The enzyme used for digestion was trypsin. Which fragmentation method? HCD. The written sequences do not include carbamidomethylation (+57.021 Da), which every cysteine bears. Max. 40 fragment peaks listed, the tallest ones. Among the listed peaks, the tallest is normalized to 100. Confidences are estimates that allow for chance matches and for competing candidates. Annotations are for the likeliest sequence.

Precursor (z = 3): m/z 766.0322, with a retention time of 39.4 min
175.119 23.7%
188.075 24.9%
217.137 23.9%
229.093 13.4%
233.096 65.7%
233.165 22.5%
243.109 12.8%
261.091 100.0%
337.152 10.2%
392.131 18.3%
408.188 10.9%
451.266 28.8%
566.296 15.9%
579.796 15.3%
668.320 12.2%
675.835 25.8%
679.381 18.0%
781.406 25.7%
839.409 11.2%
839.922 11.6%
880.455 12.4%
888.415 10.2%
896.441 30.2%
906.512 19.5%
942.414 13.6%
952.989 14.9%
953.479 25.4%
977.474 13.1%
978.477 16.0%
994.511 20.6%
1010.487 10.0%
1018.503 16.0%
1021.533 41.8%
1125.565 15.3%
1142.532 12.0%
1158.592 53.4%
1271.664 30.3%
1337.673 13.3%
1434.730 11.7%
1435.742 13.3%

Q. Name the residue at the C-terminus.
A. R (arginine).

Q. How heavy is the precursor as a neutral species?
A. Computed: 2295.075 Da. Method: (m/z − 1.00728) × 3.

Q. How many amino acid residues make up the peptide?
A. It has 18 residues.

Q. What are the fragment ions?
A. y1 = 175.119, y3 = 451.266, y4 = 566.296, y5 = 679.381, y7 = 906.512, y8 = 1021.533, y9 = 1158.592, y9++ = 579.796, y10 = 1271.664, y11 = 1434.730, y13++ = 839.409, y14++ = 896.441, y15++ = 952.989, y16++ = 1018.503, b2 = 261.091, b3 = 392.131, a2 = 233.096, int NN = 229.093, y11 13C = 1435.742

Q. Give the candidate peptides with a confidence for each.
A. {"MEMLNNEYLHDNILDYIR": "high, 99%"}

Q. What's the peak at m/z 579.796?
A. mz=579.796; ion=y9++; description=the last 9 residues (HDNILDYIR), charge 2+

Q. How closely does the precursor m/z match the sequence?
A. The expected m/z is 766.0294, making the error +3.6 ppm.

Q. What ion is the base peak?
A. At m/z 261.091 the ion is b2, which denotes the first 2 residues (ME), charge 1+.

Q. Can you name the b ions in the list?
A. b2 and b3.